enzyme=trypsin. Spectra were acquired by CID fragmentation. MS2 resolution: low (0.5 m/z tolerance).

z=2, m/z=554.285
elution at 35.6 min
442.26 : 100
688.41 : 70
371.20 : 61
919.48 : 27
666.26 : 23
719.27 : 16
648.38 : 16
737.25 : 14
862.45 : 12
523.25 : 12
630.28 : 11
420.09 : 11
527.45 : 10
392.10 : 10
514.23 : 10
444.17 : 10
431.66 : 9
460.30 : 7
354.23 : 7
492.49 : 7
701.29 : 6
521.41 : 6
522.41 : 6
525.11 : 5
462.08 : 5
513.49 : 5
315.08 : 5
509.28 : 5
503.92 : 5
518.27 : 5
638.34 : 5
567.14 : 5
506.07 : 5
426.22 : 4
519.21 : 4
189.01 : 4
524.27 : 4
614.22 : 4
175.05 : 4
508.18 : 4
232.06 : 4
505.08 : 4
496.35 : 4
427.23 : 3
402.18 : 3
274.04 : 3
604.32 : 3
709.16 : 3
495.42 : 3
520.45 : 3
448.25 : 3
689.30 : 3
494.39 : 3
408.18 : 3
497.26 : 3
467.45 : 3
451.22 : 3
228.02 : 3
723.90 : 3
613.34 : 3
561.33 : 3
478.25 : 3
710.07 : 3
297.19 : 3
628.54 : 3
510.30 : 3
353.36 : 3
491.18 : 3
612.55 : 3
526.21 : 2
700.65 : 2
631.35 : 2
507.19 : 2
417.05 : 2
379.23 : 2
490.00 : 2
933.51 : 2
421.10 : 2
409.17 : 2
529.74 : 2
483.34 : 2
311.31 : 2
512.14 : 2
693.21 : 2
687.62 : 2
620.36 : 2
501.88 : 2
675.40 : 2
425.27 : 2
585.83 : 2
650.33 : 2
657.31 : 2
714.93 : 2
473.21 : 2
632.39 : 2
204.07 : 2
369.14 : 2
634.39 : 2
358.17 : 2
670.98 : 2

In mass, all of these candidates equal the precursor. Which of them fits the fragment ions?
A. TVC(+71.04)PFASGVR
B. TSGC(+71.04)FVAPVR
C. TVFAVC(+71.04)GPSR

Best fit: B

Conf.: probable, 90%
Peaks accounted for:
442.26  y4
688.41  y6
371.20  y3
919.48  y8
666.26  b6
719.27  b7-H2O
648.38  b6-H2O
737.25  b7
862.45  y7
420.09  b4
392.10  a4
431.66  y7++
354.23  y3-NH3
567.14  b5
189.01  b2
175.05  y1
402.18  b4-H2O
689.30  y6 isotope
933.51  b9
421.10  b4 isotope
425.27  y4-NH3